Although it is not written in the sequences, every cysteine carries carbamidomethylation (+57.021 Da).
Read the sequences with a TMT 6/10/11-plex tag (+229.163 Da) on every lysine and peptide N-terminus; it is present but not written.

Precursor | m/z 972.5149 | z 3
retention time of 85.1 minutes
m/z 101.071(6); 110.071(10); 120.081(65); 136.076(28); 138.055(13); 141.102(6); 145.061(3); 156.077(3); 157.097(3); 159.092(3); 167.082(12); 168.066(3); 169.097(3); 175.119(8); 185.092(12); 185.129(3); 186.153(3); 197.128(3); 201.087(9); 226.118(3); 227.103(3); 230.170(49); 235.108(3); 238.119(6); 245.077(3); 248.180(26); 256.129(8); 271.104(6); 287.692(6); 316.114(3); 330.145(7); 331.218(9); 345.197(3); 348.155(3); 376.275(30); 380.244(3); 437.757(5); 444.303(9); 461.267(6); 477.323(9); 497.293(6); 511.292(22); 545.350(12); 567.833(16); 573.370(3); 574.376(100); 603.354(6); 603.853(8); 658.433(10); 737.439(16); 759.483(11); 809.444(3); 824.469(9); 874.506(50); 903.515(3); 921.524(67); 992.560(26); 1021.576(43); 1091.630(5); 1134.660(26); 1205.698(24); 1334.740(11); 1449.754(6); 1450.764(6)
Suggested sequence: TLTLTDFLAEDSGGSSVAPSYPTK - near certain, 99%
Modifications: only the fixed ones
Explained intensity: 80%
Bond coverage: 18 of 23
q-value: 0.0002
Protein: Eukaryotic translation initiation factor 4B (EIF4B, I3KTF0)
Location: 14-37
Protein's organism: Oreochromis niloticus
Interpreted peaks: 376.275 y1 +K, 477.323 y2 +T, 574.376 y3 +P, 287.692 y3++, 737.439 y4 +Y, 824.469 y5 +S, 921.524 y6 +P, 461.267 y6++, 992.560 y7 +A, 1091.630 y8 +V, 331.218 b1 +T, 444.303 b2 +L, 545.350 b3 +T, 658.433 b4 +L, 759.483 b5 +T, 874.506 b6 +D, 1021.576 b7 +F, 1134.660 b8 +L, 1205.698 b9 +A, 1334.740 b10 +E, 903.515 y6-H2O, 141.102 internal AP-CO, 145.061 internal SG, 157.097 internal PS-CO, 167.082 internal PS-H2O, 169.097 internal AP, 185.092 internal PS, 185.129 internal LA, 201.087 internal AE, 238.119 internal APS-H2O, 245.077 internal ED, 256.129 internal APS, 316.114 internal AED, 330.145 internal PSY-H2O, 348.155 internal PSY, 120.081 imm. F, 136.076 imm. Y, 230.170 tag ion

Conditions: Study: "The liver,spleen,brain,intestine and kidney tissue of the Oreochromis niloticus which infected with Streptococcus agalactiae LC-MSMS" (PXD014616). Taxon: Oreochromis niloticus niloticus. Digest: trypsin. Acquisition details: instrument Q Exactive, fragmentation HCD.